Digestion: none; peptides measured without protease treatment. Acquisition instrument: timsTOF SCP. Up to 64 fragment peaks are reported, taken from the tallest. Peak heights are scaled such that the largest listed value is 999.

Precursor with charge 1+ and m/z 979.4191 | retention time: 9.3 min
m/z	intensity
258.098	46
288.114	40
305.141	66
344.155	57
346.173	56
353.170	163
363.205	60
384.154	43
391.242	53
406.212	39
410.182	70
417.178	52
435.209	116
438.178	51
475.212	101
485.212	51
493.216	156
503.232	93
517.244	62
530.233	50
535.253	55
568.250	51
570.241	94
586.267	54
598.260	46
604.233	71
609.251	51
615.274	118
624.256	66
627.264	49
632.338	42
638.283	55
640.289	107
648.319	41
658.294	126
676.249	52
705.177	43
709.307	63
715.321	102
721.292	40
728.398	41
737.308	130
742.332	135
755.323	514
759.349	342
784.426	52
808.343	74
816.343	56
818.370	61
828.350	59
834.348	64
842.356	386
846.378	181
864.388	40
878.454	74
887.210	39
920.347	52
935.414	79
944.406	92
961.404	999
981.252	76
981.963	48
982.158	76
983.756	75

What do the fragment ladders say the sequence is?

In neutral form, the 1+ precursor at m/z 979.4191 has a mass of 978.412 Da.

y series from the C-terminal end, starting value H2O + H+ (19.018):
y(n) 570.241: +551.223 = a stretch that the mass alone does not identify
y(n) 627.264: +57.023 = G
y(n) 755.323: +128.059 = Q
y(n) 842.356: +87.033 = S
Whole peptide (MH+) minus the last y ion: 137.06 = H

Reading from the N-terminal end, the b series starts at a proton (1.007):
b(n) 410.182: +409.175 = a stretch that the mass alone does not identify
b(n) 658.294: +248.112 = a gap, perhaps F + T
b(n) 759.349: +101.055 = T
b(n) 846.378: +87.029 = S
Between the last b ion and the whole peptide (MH+ - H2O): 115.03 = D

These steps get as far as HSQG<248.112>TSD, leaving the gaps open.

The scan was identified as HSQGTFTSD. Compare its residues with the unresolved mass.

The gap of 248.112 is TF, calculated 248.116.
Whole peptide: calculated 978.404 Da, measured 978.412.

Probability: 99%
Peak annotations: 410.182 b4, 493.216 b5-H2O, 570.241 y5, 609.251 y6-H2O, 627.264 y6, 640.289 b6-H2O, 658.294 b6, 737.308 y7-H2O, 742.332 b7-NH3, 755.323 y7, 759.349 b7, 828.350 b8-H2O, 842.356 y8, 846.378 b8, 961.404 p-H2O